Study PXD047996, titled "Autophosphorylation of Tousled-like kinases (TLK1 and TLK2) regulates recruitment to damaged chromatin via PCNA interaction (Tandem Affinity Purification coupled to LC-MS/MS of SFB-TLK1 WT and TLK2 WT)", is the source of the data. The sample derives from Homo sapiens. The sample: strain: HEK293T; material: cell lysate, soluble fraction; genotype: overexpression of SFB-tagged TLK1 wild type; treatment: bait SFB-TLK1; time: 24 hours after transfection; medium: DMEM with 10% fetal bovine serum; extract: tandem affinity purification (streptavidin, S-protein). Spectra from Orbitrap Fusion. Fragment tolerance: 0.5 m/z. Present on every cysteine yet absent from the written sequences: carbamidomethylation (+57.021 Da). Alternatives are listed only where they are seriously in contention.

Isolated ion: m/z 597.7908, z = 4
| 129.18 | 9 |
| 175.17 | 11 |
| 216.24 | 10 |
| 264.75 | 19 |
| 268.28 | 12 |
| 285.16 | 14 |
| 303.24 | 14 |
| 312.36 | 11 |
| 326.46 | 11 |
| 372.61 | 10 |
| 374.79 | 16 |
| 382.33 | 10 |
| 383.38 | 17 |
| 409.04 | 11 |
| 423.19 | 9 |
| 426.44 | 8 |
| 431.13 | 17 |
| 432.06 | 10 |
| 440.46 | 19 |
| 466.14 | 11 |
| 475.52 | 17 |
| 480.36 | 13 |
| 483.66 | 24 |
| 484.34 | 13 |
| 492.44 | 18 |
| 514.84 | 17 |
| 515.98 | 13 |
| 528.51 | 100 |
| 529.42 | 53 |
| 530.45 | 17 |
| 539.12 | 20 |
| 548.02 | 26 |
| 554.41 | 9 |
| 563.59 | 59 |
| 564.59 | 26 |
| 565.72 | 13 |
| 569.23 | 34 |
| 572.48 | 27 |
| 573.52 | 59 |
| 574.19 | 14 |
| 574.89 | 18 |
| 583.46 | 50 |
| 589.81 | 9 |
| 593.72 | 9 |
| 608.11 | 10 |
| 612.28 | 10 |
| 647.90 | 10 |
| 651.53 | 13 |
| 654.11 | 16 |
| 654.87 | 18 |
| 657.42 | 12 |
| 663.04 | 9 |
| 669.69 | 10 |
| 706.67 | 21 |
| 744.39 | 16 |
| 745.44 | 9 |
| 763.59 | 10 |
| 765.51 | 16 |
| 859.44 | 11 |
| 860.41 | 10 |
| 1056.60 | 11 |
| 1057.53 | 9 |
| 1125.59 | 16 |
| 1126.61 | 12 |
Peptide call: RQKPESNTSPAQSNNAT(+79.97)PPKR
Conf.: probable
Lower-ranked matches: n/a
Calculated mass: 2387.1343 Da
Precursor mass error: -0.1 ppm
Intensity explained: 34%
Bond coverage: 8 of 20
Order taken from the database: R1-Q2, K3-S9, A11-Q12, N15-P19
Annotation: y1 (175.17); y2 (303.24); b2 (285.16); b9(2+) (514.84); b10 (1125.59); b10(2+) (563.59); b12(2+) (663.04); b13(2+) (706.67); b14(2+) (763.59); y3-18 (382.33); y6-98 (651.53); y7-98 (765.51); y10-98(2+) (548.02); y11-98(2+) (583.46); b10-18(2+) (554.41); a1 (129.18); y7-98(2+) or y3-17 (383.38); p-98(4+) (573.52); b10 iso1 (1126.61)